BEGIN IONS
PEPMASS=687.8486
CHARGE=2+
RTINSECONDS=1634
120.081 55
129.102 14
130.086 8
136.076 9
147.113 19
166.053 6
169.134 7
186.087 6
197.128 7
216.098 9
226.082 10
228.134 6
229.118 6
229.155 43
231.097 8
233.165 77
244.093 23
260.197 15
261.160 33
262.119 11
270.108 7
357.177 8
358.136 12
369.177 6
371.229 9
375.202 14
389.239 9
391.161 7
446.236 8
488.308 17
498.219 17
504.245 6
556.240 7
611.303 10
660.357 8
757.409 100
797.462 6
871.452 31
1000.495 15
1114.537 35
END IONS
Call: LFNENPGDVEIK
Estimated confidence: 99%
Other possibilities: none
Formula: C61H95N15O21
Calculated mass: 1373.6827 Da
Residues whose order the peaks leave open: L1-F2, G7-D8
Annotated peaks:
| m/z | ion |
|---|---|
| 147.113 | y1 +K |
| 260.197 | y2 +I |
| 389.239 | y3 +E |
| 488.308 | y4 +V |
| 660.357 | y6 +GD |
| 757.409 | y7 +P |
| 871.452 | y8 +N |
| 1000.495 | y9 +E |
| 1114.537 | y10 +N |
| 261.160 | b2 +LF |
| 375.202 | b3 +N |
| 504.245 | b4 +E |
| 129.102 | y1-18 |
| 130.086 | y1-17 |
| 371.229 | y3-18 |
| 233.165 | a2 |
| 216.098 | NE-28 internal |
| 226.082 | NE-18 internal |
| 229.118 | VE internal |
| 244.093 | NE internal |
| 262.119 | FN internal |
| 270.108 | PGD internal |
| 358.136 | NEN internal |
| 369.177 | PGDV internal |
| 391.161 | FNE internal |
| 498.219 | PGDVE internal |
| 611.303 | PGDVEI internal |
| 120.081 | immonium F |

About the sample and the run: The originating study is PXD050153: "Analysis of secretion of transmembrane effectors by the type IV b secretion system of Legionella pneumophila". Sample: Legionella pneumophila. Proteins were digested with trypsin. The fragmentation method was HCD, and the measurements were made on Q Exactive.